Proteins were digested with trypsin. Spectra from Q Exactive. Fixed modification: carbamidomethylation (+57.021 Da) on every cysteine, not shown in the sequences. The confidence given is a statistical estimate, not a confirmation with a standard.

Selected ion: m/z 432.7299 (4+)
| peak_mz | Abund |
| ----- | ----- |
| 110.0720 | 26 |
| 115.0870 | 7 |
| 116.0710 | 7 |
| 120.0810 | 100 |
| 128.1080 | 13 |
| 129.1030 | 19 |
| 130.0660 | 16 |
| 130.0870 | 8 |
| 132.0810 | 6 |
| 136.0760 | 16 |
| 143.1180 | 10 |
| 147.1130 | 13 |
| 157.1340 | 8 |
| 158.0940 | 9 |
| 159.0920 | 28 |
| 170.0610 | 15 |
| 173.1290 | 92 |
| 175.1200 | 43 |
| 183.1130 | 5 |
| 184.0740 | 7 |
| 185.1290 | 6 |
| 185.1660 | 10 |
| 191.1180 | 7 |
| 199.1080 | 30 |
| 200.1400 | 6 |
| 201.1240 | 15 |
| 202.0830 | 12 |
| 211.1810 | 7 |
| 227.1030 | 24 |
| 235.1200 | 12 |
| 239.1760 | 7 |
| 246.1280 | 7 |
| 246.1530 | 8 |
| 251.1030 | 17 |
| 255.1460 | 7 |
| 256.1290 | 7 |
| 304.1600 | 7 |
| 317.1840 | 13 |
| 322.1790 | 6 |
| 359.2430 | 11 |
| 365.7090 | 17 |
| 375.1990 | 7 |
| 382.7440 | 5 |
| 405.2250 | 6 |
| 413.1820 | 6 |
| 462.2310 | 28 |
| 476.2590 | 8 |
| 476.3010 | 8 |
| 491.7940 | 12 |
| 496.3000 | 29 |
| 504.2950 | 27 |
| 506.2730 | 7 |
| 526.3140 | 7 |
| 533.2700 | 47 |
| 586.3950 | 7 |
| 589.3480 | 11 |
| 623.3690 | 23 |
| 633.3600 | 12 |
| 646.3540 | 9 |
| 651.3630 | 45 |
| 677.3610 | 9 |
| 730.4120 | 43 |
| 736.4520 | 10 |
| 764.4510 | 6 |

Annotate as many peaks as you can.
  110.0720 H immonium
  158.0940 y1-NH3
  159.0920 W immonium
  173.1290 a2
  175.1200 y1
  183.1130 b2-H2O
  201.1240 b2
  317.1840 y5(2+)
  359.2430 y3
  365.7090 y6(2+)
  413.1820 internal PEW
  496.3000 y4
  633.3600 y5
  730.4120 y6

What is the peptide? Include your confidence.
SIPEWASNLPHHIAR, 0.99

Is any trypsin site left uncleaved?
Missed sites: 0.

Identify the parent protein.
UDP-N-acetylglucosamine diphosphorylase (NCU02109, Q7SDM4), residues 350 to 364.

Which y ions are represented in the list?
y1, y3, y4, y5 and y6.

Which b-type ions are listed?
b2.